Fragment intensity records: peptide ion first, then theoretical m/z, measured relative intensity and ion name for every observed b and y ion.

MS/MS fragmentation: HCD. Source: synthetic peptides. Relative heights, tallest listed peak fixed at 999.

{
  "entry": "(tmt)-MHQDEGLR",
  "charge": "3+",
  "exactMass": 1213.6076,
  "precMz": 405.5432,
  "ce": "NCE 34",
  "peak_mz": [175.12, 249.64, 288.20, 313.67, 345.22, 361.21, 371.18, 427.71, 435.70, 464.21, 474.27, 498.27, 520.76, 589.29, 717.35],
  "abundance": [619, 210, 50, 170, 509, 999, 300, 50, 70, 60, 579, 769, 50, 589, 220],
  "ion": ["y1", "b2++", "y2", "b3++", "y3", "b1", "b4++", "y7++", "b5++", "b6++", "y4", "b2", "b7++", "y5", "y6"]
}

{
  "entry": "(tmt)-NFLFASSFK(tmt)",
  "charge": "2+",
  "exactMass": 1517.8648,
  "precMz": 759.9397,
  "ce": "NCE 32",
  "peak_mz": [344.21, 376.28, 491.28, 523.34, 604.37, 610.38, 697.41, 768.45, 822.47, 909.50, 915.51, 996.54, 1028.60, 1143.60, 1175.67],
  "abundance": [819, 500, 939, 290, 999, 350, 659, 719, 430, 230, 889, 130, 420, 60, 260],
  "ion": ["b1", "y1", "b2", "y2", "b3", "y3", "y4", "y5", "b5", "b6", "y6", "b7", "y7", "b8", "y8"]
}

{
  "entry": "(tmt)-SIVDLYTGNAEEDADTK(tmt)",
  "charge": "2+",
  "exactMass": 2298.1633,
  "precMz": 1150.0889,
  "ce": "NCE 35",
  "peak_mz": [317.20, 376.28, 430.29, 477.32, 529.35, 592.35, 644.38, 663.39, 757.47, 778.41, 907.46, 920.53, 1021.58, 1036.50, 1107.54, 1192.64, 1263.68, 1278.60, 1379.65, 1392.72, 1542.71, 1636.79, 1655.80, 1770.82],
  "abundance": [312, 354, 354, 687, 229, 125, 999, 312, 375, 83, 62, 250, 83, 62, 83, 42, 42, 125, 146, 62, 104, 62, 62, 42],
  "ion": ["b1", "y1", "b2", "y2", "b3", "y3", "b4", "y4", "b5", "y5", "y6", "b6", "b7", "y7", "y8", "b9", "b10", "y10", "y11", "b11", "y12", "b13", "y13", "y14"]
}

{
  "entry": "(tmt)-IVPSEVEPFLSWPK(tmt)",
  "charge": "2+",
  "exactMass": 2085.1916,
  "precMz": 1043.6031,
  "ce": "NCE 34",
  "peak_mz": [343.25, 376.28, 442.32, 473.33, 626.41, 659.41, 746.44, 755.45, 854.52, 859.52, 983.56, 1080.61, 1103.65, 1227.68, 1232.69, 1331.76, 1340.77, 1427.80, 1547.83, 1644.88],
  "abundance": [679, 90, 739, 999, 30, 160, 150, 140, 100, 50, 260, 20, 190, 40, 30, 20, 40, 40, 10, 80],
  "ion": ["b1", "y1", "b2", "y2", "b4", "y3", "y4", "b5", "b6", "y5", "b7", "b8", "y7", "b9", "y8", "y9", "b10", "b11", "y11", "y12"]
}